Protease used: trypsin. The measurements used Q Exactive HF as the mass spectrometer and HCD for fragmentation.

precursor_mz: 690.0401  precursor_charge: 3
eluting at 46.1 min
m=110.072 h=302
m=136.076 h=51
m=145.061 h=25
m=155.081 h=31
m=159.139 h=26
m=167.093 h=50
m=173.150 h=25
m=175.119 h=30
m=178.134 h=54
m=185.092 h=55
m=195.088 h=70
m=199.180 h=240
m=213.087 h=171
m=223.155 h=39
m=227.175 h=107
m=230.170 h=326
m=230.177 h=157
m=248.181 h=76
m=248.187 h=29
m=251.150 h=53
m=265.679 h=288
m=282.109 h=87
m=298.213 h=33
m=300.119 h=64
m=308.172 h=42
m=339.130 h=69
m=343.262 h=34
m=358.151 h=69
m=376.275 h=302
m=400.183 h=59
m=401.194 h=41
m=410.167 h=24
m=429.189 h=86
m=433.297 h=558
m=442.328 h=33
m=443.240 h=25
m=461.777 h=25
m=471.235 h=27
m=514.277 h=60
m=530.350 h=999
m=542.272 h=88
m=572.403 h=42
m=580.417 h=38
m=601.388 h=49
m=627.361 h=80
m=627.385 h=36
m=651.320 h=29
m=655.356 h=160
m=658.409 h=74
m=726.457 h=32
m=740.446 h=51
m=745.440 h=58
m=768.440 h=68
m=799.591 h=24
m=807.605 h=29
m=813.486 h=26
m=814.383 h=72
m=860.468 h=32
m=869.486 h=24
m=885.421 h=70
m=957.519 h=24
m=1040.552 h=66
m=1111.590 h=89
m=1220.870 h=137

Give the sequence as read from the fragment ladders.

In neutral form, the 3+ precursor at m/z 690.0401 has a mass of 2067.098 Da.

y ions read from the C-terminal end; the starting point is water plus a proton (19.018):
y1 376.275: +357.257 = K(+229.16)
y2 433.297: +57.022 = G
y3 530.350: +97.053 = P
y4 601.388: +71.038 = A
y5 658.409: +57.021 = G
y6 745.440: +87.031 = S
y7 860.468: +115.028 = D
y8 957.519: +97.051 = P
Step from the last y ion to MH+: 1110.59 = a stretch that the mass alone does not identify

b ladder as read from the N-terminus, with a proton (1.007) as the base:
b2 227.175: +226.168 = a gap consistent with L/I + L/I
b3 298.213: +71.038 = A
b 655.356: +357.143 = a stretch that the mass alone does not identify
b 768.440: +113.084 = L/I
b 869.486: +101.046 = T
b 1040.552: +171.066 = a mass that would fit G + N
b 1111.590: +71.038 = A

From these steps alone: [226.168]A[357.143]LT[171.066]APDSGAPGK[TMT6plex]. Leu and Ile weigh the same, so both are written L.

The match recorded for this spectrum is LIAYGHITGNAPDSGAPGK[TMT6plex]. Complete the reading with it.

LI accounts for the 226.168 gap (calc. 226.168).
YGH accounts for the 357.143 gap (calc. 357.144).
GN accounts for the 171.066 gap (calc. 171.064).
Peptide mass: 2067.095 Da (calculated).

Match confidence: confident
Identified fragments: immonium H 110.072 | immonium Y 136.076 | internal SG 145.061 | internal PG 155.081 | internal GH-CO 167.093 | internal PD-CO 185.092 | internal GH 195.088 | a2 199.180 | internal PD 213.087 | internal HI-CO 223.155 | b2 227.175 | cleaved tag 230.170 | internal HI 251.150 | y3^2 265.679 | internal PDS-H2O 282.109 | b3 298.213 | internal PDS 300.119 | internal GHI 308.172 | internal YGH 358.151 | y1 376.275 | internal AYGH 429.189 | y2 433.297 | internal YGHI 471.235 | y3 530.350 | y4 601.388 | a6 627.361 | b6 655.356 | y5 658.409 | a7 740.446 | y6 745.440 | b7 768.440 | y7 860.468 | b8 869.486 | y8 957.519 | b10 1040.552 | b11 1111.590